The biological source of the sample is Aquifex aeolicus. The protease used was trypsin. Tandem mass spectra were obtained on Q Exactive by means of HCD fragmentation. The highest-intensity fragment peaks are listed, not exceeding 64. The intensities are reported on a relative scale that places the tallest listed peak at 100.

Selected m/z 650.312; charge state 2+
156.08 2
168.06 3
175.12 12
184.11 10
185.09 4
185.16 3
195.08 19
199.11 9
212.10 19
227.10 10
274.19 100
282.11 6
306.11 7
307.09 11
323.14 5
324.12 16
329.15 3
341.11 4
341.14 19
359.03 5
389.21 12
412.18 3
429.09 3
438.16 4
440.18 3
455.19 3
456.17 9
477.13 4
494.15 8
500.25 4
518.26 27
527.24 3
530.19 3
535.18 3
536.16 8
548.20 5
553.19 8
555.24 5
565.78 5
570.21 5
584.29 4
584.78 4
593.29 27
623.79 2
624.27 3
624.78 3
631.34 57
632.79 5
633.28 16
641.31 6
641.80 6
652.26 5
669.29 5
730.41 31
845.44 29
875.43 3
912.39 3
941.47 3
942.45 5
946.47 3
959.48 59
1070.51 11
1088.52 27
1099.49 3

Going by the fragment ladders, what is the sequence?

Precursor m/z = 650.312, charge = 2+, neutral mass = 1298.609 Da.

y-ion series, C-terminus onward, starting at 19.018 (water plus a proton):
y1 175.12: +156.10 = R
y2 274.19: +99.07 = V
y3 389.21: +115.02 = D
y4 518.26: +129.05 = E
y5 631.34: +113.08 = L/I
y6 730.41: +99.07 = V
y7 845.44: +115.03 = D
y8 959.48: +114.04 = N
y9 1088.52: +129.04 = E
Difference between MH+ and the last y ion: 211.10 = tentatively N + P, order unknown

Series: b; read from: N-terminus; start: a proton (1.007):
b2 212.10: +211.09 = tentatively N + P, order unknown
b3 341.14: +129.04 = E
b4 455.19: +114.05 = N
b5 570.21: +115.02 = D
b6 669.29: +99.08 = V

The steps fix (211.09 Da)ENDVLEDVR, where a mass stands for residues that they leave open. Leu and Ile weigh the same, so both are written L.

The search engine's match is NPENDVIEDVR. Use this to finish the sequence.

- NP: calculated 211.096, observed 211.09
Its calculated mass is 1298.610 Da, and the precursor gives 1298.609.

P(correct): 0.99
Peak annotations: 175.12 is y1; 274.19 is y2; 389.21 is y3; 518.26 is y4; 631.34 is y5; 730.41 is y6; 845.44 is y7; 959.48 is y8; 1088.52 is y9; 593.29 is y10 2+; 212.10 is b2; 341.14 is b3; 455.19 is b4; 570.21 is b5; 669.29 is b6; 500.25 is y4-H2O; 941.47 is y8-H2O; 942.45 is y8-NH3; 1070.51 is y9-H2O; 584.29 is y10-H2O 2+; 584.78 is y10-NH3 2+; 195.08 is b2-NH3; 323.14 is b3-H2O; 324.12 is b3-NH3; 438.16 is b4-NH3; 553.19 is b5-NH3; 652.26 is b6-NH3; 184.11 is a2; 641.80 is p-NH3 2+; 199.11 is internal PE-CO; 227.10 is internal PE; 329.15 is internal NDV; 456.17 is internal PEND; 555.24 is internal PENDV